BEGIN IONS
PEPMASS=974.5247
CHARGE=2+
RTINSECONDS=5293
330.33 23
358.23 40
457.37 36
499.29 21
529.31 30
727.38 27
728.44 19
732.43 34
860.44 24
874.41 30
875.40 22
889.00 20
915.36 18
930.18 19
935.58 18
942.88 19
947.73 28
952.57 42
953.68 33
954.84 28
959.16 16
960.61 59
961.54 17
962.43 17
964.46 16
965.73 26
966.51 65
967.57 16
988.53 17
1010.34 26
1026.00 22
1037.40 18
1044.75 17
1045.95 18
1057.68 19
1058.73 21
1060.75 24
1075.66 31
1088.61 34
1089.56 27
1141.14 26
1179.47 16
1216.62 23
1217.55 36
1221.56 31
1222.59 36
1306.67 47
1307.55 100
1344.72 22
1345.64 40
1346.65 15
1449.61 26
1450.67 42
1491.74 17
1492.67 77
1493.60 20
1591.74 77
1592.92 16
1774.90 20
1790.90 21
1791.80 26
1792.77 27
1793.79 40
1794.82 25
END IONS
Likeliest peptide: [TMT6plex]-QVFQQTLFC[Nethylmaleimide]PGGLR, high
PTMs: a TMT 6/10/11-plex tag on the N-terminus and N-ethylmaleimide on C9 | Monoisotopic mass: 1947.0239 Da | Bond coverage: 9 of 13 | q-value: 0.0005 | Protein's organism: Mus musculus | Stretches of unproven order: P10-R14
Peak assignments: 499.29: y5; 727.38: y6 +C[Nethylmaleimide]; 874.41: y7 +F; 1088.61: y9 +TL; 1216.62: y10 +Q; 1344.72: y11 +Q; 1491.74: y12 +F; 358.23: b1 +[TMT6plex]-Q; 457.37: b2 +V; 732.43: b4 +FQ; 860.44: b5 +Q; 961.54: b6 +T; 1221.56: b8 +LF; 1449.61: b9 +C[Nethylmaleimide]; 1057.68: b7-NH3; 330.33: a1; 965.73: p-H2O++; 966.51: p-NH3++; 875.40: y7 M+1; 1089.56: y9 M+1

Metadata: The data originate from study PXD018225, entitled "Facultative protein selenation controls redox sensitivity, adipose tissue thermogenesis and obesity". Sample source (organism): Mus musculus. Proteolysis: trypsin. Spectra were recorded on LTQ Orbitrap Velos using CID fragmentation. Low-resolution MS/MS; allow 0.5 m/z on fragment masses.